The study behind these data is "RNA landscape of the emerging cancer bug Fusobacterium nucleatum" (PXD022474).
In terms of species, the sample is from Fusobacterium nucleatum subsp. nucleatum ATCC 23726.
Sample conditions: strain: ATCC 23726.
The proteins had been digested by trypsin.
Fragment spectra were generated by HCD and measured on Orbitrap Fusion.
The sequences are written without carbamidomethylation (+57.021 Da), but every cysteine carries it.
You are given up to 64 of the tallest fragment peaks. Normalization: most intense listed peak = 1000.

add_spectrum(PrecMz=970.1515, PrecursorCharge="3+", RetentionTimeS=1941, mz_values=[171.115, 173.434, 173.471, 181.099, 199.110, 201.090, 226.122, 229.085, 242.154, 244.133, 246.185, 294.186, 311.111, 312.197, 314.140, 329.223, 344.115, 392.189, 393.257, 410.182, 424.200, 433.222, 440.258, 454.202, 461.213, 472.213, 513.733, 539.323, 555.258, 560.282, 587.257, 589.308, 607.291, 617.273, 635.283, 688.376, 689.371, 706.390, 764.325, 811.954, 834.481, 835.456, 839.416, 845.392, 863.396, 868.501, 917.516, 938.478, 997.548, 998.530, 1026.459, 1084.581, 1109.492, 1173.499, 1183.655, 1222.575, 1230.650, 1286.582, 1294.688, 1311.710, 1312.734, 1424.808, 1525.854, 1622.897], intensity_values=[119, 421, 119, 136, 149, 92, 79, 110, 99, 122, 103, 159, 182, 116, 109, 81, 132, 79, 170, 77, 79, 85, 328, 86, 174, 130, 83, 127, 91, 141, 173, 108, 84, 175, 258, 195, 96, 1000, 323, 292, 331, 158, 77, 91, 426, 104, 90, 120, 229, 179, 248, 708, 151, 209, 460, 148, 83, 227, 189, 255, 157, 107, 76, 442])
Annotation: nothing assigned
Ranking: no confident match